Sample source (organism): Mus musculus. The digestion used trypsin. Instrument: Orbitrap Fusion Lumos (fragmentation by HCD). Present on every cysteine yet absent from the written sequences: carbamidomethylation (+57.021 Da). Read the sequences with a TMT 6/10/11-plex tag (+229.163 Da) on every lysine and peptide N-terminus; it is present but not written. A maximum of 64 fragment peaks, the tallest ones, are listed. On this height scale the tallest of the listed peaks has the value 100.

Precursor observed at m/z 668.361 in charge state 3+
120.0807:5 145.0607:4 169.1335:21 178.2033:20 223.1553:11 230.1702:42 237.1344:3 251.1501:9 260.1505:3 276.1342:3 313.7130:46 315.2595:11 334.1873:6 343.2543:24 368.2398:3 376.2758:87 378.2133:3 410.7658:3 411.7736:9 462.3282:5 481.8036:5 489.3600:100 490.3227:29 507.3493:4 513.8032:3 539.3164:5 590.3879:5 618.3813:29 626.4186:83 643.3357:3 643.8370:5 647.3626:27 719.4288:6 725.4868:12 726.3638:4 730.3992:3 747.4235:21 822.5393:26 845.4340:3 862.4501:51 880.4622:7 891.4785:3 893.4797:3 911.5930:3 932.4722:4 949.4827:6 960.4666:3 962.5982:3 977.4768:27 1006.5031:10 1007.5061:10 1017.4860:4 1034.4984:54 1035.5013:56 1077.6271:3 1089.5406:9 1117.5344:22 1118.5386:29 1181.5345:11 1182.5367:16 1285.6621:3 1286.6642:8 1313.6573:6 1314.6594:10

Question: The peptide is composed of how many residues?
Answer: 13 residues in total.

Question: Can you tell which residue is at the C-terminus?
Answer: K = lysine.

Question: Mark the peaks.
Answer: 376.2758: y1 +K, 489.3600: y2 +L, 626.4186: y3 +H, 313.7130: y3^2, 725.4868: y4 +V, 822.5393: y5 +P, 411.7736: y5^2, 513.8032: y7^2 +GM[Oxidation], 343.2543: b1 +L, 490.3227: b2 +F, 618.3813: b3 +Q, 747.4235: b4 +E, 862.4501: b5 +D, 977.4768: b6 +N[Deamidated], 1034.4984: b7 +G, 1181.5345: b8 +M[Oxidation], 962.5982: y7-CH4SO, 481.8036: y7-CH4SO^2, 1077.6271: y8-CH4SO, 730.3992: b4-NH3, 1117.5344: b8-CH4SO, 1313.6573: b10-CH4SO, 315.2595: a1, 462.3282: a2, 590.3879: a3, 719.4288: a4, 949.4827: a6, 1006.5031: a7, 223.1553: int(HL-CO), 237.1344: int(VH), 251.1501: int(HL), 276.1342: int(FQ), 334.1873: int(PVH), 120.0807: imm. F, 230.1702: intact tag, 1007.5061: a7 isotope, 1035.5013: b7 isotope, 1118.5386: b8-CH4SO isotope, 1182.5367: b8 isotope, 1314.6594: b10-CH4SO isotope

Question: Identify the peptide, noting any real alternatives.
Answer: LFQEDN[Deamidated]GM[Oxidation]PVHLK [near certain]

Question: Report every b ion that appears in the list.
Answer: b1, b2, b3, b4, b5, b6, b7 and b8.

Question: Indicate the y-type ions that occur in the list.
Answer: y1, y2, y3, y4, y5 and y7.

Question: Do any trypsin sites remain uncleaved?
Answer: Missed sites: 0.

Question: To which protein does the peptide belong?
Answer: Cytochrome c oxidase subunit 7A2, mitochondrial (Cox7a2, P48771), residues 34 to 46.